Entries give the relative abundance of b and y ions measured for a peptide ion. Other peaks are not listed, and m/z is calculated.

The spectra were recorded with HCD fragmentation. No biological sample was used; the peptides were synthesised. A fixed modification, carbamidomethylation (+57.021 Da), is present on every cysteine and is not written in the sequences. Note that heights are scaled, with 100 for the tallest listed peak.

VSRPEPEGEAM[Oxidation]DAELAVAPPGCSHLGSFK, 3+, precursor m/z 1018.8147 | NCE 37
147.113 10 y1
187.108 4 b2
294.181 4 y2
343.209 19 b3
381.213 5 y3
438.235 11 y4
440.262 4 b4
491.235 4 b9++
526.754 6 b10++
545.261 17 y10++
551.319 12 y5
569.304 25 b5
593.787 44 y11++
600.272 5 b11++
657.785 26 b12++
688.378 6 y6
693.304 22 b13++
757.825 19 b14++
775.410 6 y7
795.400 16 b7
814.367 6 b15++
852.421 5 b8
935.440 4 y8
981.464 24 b9
983.465 4 b19++
992.462 15 y9
1052.501 14 b10
1089.515 40 y10
1186.567 100 y11
1199.536 8 b11
1257.604 21 y12
1314.563 6 b12
1356.673 7 y13
1540.794 4 y15

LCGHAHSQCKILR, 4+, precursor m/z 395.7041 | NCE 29
175.119 13 y1
288.203 13 y2
345.210 4 y5++
401.287 12 y3
417.224 18 y10+++
436.231 35 y11+++
452.755 11 y7++
489.575 100 y12+++
521.285 10 y8++
529.382 7 y4
556.803 24 y9++
625.333 8 y10++
653.844 5 y11++
689.413 7 y5
904.503 5 y7

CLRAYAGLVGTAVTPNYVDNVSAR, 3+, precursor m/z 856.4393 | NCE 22
175.119 3 y1
333.188 8 y3
430.223 7 b3
453.237 9 b8++
502.771 9 b9++
531.282 11 b10++
546.299 3 y5
567.781 58 y10++
581.805 21 b11++
617.324 29 b12++
618.304 38 y11++
661.326 9 y6
666.858 31 b13++
667.839 10 y12++
703.357 5 y13++
717.382 53 b14++
760.395 8 y7
782.392 5 y15++
792.382 5 b7
904.462 5 b17++
905.466 17 b8
923.458 7 y8
953.996 4 b18++
1004.535 18 b9
1037.501 4 y9
1061.556 4 b10
1134.554 100 y10
1162.604 20 b11
1233.641 13 b12
1235.601 57 y11
1332.709 10 b13
1334.670 23 y12
1405.707 4 y13
1433.757 14 b14